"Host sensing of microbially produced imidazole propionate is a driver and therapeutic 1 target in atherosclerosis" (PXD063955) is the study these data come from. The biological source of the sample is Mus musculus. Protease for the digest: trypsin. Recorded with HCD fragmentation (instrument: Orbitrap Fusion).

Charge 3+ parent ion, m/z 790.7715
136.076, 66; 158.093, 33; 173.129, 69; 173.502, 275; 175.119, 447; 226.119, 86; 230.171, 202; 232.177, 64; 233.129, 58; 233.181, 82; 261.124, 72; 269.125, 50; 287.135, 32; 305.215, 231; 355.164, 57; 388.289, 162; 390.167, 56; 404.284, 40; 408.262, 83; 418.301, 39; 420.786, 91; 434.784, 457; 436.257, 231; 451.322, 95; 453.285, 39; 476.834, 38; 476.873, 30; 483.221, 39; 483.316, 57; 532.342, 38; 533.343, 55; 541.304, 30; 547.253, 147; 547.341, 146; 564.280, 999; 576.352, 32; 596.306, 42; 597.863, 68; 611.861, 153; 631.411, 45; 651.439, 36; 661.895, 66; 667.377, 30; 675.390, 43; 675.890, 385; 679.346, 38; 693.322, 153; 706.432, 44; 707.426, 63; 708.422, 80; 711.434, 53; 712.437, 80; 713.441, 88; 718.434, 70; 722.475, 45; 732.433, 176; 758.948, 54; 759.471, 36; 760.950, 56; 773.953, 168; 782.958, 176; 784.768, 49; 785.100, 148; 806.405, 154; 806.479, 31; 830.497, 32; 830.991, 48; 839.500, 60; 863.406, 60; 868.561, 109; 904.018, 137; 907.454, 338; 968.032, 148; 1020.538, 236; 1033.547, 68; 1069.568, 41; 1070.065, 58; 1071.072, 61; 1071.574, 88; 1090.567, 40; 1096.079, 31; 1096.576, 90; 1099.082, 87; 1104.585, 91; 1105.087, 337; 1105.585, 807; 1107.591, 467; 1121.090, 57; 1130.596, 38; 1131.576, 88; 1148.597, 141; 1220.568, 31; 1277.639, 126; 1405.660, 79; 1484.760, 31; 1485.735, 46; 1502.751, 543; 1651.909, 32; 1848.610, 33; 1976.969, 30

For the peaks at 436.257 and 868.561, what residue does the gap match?
A residue mass of 432.302, that of lysine (K) with a TMTpro tag, matches the observed gap of 432.304.

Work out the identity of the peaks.
136.076 immonium Y, 158.093 y1-NH3, 175.119 y1, 226.119 PQ internal, 233.129 PY-CO internal, 261.124 PY internal, 287.135 y2-NH3, 305.215 cleaved tag, 355.164 PQE internal, 390.167 EPY internal, 408.262 a1, 434.784 b2²⁺, 436.257 b1, 483.221 PQEQ internal, 547.253 y4-NH3, 547.341 b4²⁺, 564.280 y4, 596.306 PQEQL internal, 611.861 b5²⁺, 667.377 b6-NH3²⁺, 675.890 b6²⁺, 693.322 y5, 732.433 b7²⁺, 773.953 b8-H2O²⁺, 782.958 b8²⁺, 784.768 precursor-H2O³⁺, 785.100 precursor-NH3³⁺, 806.405 y6, 830.497 b9-H2O²⁺, 830.991 b9-NH3²⁺, 839.500 b9²⁺, 868.561 b2, 904.018 b10²⁺, 907.454 y7, 968.032 y13²⁺, 1020.538 y8, 1130.596 y9-H2O, 1131.576 y9-NH3, 1148.597 y9, 1277.639 y10, 1485.735 y12-NH3, 1502.751 y12

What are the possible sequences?
(tmtpro)-MK(tmtpro)PQEQLTLEPYER
P(correct): 99%

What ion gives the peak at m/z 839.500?
The ion at m/z 839.500 is b9²⁺, corresponding to the first 9 residues (MKPQEQLTL), charge 2+.